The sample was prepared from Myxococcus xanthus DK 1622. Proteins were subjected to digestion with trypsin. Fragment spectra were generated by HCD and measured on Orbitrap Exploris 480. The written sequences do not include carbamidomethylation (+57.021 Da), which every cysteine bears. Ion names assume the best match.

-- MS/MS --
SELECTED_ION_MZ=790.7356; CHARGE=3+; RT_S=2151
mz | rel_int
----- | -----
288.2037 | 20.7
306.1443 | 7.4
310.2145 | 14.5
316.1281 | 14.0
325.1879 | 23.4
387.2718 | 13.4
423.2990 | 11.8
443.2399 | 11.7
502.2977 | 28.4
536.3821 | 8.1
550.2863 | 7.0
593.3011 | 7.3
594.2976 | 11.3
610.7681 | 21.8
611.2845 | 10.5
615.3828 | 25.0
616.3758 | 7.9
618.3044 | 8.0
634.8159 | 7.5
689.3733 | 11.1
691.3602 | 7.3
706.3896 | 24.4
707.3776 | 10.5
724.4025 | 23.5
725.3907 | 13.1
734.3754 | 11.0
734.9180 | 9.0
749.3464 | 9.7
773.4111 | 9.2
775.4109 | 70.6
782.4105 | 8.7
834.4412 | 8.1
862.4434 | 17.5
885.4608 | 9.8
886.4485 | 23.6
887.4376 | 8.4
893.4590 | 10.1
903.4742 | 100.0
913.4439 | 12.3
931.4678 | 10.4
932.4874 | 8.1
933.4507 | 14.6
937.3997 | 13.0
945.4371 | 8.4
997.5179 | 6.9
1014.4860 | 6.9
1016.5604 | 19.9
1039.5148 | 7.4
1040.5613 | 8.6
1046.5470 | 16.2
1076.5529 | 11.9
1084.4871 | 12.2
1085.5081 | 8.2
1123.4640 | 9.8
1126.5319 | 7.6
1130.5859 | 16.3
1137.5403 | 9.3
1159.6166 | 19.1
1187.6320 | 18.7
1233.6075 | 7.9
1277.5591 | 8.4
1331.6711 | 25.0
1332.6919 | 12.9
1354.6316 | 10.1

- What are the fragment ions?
  288.20 y2; 316.13 internal WE; 325.19 internal PLN; 387.27 y3; 443.24 y7-H2O++; 502.30 y4; 593.30 b6-H2O; 594.30 b6-NH3; 615.38 y5; 706.39 b7-H2O; 707.38 b7-NH3; 724.40 b7; 775.41 y6; 885.46 y7-H2O; 886.45 y7-NH3; 893.46 b8-NH3; 903.47 y7; 1016.56 y8; 1039.51 b9; 1130.59 y9; 1187.63 y10; 1331.67 y12; 1354.63 b13

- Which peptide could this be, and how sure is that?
  QAPLNSIWEGSGNIQCLDVLR
Chance of being right: 0.99
Probable second peptide in the scan: IPVIILSSLASPEDK (2+), giving 310.21 b3; 423.30 b4; 536.38 b5; 933.45 y9; 1159.62 y11